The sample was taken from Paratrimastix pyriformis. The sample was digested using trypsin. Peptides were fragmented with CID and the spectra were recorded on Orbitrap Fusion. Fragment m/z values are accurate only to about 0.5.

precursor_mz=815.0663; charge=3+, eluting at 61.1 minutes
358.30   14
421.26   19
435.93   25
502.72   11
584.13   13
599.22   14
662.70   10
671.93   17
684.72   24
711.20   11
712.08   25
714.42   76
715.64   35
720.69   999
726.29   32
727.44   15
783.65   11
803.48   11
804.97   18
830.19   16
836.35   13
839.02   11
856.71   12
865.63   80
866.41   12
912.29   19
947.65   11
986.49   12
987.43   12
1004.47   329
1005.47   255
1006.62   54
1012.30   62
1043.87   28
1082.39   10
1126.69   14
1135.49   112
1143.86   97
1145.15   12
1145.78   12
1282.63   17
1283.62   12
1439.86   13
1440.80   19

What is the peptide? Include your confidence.
[+229.1629]-QLQDRPAGASADPASQAEMDR [0.99]

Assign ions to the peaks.
* 720.69 = b12++
* 1004.47 = y9
* 1005.47 = y9 M+1
* 1135.49 = b20++
* 865.63 = y17++
* 714.42 = b4
* 1012.30 = b18++
* 1043.87 = y20++
* 435.93 = b5++

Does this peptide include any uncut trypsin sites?
No site was missed.

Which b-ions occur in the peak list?
b4, b5, b12, b18 and b20.